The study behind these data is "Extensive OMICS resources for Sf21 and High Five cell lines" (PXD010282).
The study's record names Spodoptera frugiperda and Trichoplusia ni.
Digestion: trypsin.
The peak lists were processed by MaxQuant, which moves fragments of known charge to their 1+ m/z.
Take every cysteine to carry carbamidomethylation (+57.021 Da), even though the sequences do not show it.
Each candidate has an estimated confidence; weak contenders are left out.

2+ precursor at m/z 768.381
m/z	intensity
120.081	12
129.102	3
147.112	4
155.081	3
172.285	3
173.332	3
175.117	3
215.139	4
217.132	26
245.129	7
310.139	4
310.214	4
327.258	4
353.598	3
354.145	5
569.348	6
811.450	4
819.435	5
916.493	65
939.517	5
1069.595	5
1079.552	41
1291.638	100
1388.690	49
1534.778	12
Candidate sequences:
1. FPPDYPYSPPSIR (99%)
Formula: C74H102N16O20
Calculated mass: 1534.7456 Da
Explained intensity: 84%
Stretches of unproven order: P3-D4, Y7-S8, P9-I12
Peak labels: 120.08: F immonium, 175.12: y1, 217.13: a2, 245.13: b2, 310.14: int. PPD, 569.35: y5, 819.44: y7, 916.49: y8, 1079.55: y9, 1291.64: y11, 1388.69: y12